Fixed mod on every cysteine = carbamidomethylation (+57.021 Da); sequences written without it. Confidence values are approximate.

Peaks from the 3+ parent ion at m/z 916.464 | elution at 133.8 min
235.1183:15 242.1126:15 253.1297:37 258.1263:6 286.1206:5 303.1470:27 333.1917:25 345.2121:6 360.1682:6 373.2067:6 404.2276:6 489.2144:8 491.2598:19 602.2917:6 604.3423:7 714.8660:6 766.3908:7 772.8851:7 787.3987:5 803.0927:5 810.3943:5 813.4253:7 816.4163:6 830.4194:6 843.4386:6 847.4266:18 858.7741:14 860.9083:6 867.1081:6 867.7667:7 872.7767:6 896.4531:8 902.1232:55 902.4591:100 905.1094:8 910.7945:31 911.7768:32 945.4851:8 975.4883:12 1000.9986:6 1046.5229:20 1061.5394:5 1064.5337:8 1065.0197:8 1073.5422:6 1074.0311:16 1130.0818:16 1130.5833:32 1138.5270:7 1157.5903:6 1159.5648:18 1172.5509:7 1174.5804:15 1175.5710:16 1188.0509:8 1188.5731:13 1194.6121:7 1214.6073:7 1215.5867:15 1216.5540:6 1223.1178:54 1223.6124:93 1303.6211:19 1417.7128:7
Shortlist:
- (carb)-MKGELEQTKDKLEQAQNELSAWK (0.99)
Modifications: carbamylation on the N-terminus
Theoretical neutral mass: 2746.3596 Da
Share of listed intensity explained: 48%
Organism: Homo sapiens
Peak annotations: y2 = 333.1917, y3 = 404.2276, y4 = 491.2598, y5 = 604.3423, y7 = 847.4266, y8 = 975.4883, y9 = 1046.5229, y10 = 1174.5804, y11 = 1303.6211, y14++ = 830.4194, y18++ = 1073.5422, y19++ = 1130.0818, y20++ = 1194.6121, y21++ = 1223.1178, b2 = 303.1470, b3 = 360.1682, b4 = 489.2144, b5 = 602.2917, b13++ = 787.3987, y18-H2O++ = 1064.5337, y18-NH3++ = 1065.0197, y21-NH3++ = 1214.6073, b2-NH3 = 286.1206, p-NH3+++ = 910.7945, y19++ isotope = 1130.5833, y21++ isotope = 1223.6124

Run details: The sample was taken from Homo sapiens. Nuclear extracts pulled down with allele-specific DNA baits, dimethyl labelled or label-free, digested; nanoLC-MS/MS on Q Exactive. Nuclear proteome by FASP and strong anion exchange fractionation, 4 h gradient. Experimental condition: strain: LoVo. Digest: trypsin. Fragmentation: HCD.